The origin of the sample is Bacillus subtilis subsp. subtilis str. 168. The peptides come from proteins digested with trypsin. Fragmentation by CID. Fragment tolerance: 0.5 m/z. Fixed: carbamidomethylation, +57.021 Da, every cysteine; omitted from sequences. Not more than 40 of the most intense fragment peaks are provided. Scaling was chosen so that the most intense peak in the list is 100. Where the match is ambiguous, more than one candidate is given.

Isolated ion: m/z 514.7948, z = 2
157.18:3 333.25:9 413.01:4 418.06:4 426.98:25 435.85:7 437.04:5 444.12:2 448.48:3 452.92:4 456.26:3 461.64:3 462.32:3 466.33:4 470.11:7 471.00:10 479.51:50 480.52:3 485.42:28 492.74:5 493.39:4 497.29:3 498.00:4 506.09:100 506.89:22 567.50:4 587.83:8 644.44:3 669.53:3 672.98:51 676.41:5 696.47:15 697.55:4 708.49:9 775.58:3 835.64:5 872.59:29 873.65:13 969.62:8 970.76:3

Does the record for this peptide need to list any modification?
No modifications to list.

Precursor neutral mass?
1027.575 Da, where the mass equals 2 times (m/z − 1.00728).

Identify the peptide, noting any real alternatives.
* RPVITERSA (99%)

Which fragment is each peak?
506.09 prec-18^2 | 872.59 y8 | 426.98 b7^2 | 696.47 b6 | 873.65 y8 isotope | 333.25 y3 | 676.41 y6 | 835.64 b7-17 | 567.50 b5 | 466.33 b4 | 697.55 b6 isotope | 462.32 y4 | 775.58 y7 | 448.48 b4-18

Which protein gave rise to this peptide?
Large ribosomal subunit protein uL23 (rplW, P42924), residues 10 to 18.

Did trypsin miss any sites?
The enzyme failed to cut after R7, giving a count of 1.

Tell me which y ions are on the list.
y3, y4, y6, y7 and y8.